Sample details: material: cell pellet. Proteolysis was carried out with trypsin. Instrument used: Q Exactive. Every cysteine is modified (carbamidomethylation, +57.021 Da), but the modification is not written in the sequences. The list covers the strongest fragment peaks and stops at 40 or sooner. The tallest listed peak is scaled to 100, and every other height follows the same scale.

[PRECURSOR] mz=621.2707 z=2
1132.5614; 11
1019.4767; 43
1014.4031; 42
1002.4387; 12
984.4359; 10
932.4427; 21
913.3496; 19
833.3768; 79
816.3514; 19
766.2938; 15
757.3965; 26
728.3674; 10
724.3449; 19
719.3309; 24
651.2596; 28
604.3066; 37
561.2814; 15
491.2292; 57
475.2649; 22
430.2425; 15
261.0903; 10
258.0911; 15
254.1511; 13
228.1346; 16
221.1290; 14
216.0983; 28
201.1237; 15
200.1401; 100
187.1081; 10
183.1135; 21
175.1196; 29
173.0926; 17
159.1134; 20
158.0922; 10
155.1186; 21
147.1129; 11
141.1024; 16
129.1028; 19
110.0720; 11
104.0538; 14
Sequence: NITFDCPCSK (99%)
PTMs: only the fixed ones
Theoretical neutral mass: 1240.5216 Da
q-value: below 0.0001
From protein: Molecular chaperone Hsp33 (HMPREF9195_00067, A0AA87NW94)
Precursor neutral mass: 1240.527 Da
Order not fixed by the main ion series: N1-I2, P7-S9
Explained peaks: 129.10 y1-H2O+, 147.11 y1+, 200.14 a2+, 228.13 b2+, 491.23 y4+, 651.26 y5+, 766.29 y6+, 913.35 y7+, 1014.40 y8+